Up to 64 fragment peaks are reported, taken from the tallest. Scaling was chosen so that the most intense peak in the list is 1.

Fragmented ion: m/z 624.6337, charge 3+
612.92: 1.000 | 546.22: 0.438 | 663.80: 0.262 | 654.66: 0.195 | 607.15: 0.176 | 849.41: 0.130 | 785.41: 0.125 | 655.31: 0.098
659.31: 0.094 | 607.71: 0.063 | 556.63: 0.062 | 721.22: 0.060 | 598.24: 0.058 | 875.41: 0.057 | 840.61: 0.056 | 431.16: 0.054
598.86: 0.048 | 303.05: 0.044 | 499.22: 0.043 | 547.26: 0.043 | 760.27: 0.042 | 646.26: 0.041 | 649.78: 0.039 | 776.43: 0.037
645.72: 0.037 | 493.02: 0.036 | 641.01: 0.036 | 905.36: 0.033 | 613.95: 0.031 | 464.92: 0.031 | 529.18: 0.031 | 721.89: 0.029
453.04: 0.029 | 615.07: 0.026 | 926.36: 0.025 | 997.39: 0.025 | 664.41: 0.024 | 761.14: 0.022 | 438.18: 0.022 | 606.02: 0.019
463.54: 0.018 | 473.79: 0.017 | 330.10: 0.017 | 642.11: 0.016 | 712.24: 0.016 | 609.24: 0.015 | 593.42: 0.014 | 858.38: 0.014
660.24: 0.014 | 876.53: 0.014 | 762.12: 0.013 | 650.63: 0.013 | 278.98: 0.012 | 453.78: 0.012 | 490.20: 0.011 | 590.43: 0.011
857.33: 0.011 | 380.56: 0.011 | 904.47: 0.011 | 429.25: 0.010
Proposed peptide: QHAVIDDFADTIDQQR
Assignment confidence: 99%
Modifications: none
Chemical formula: C79H122N24O29
Theoretical neutral mass: 1870.8810 Da
Mass error: -0.9 ppm
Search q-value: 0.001
Source protein: DUF7115 domain-containing protein (VNG_1638H, Q9HPH2)
Observed mass: 1870.879 Da
Residues the ladder does not order: Q1-F8
Labelled peaks: y2+ = 303.05, y3+ = 431.16, y4+ = 546.22, y5+ = 659.31, y6+ = 760.27, y7+ = 875.41, y7++ = 438.18, b8+ = 926.36, b9+ = 997.39, b9++ = 499.22, b10++ = 556.63, b11++ = 607.15, b12++ = 663.80, b13++ = 721.22, b14++ = 785.41, b15++ = 849.41, y4-NH3+ = 529.18, b6-H2O+ = 646.26, b11-H2O++ = 598.24, b12-H2O++ = 654.66, y5+ M+1 = 660.24, y6+ M+1 = 761.14, y7+ M+1 = 876.53

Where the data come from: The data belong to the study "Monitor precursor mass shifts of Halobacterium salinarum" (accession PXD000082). Species in the dataset: Halobacterium salinarum and Homo sapiens. The sample was digested using trypsin. The mass spectrometer used was LTQ Orbitrap, with CID as the fragmentation method. Fragment masses are of low resolution, good to about 0.5 m/z.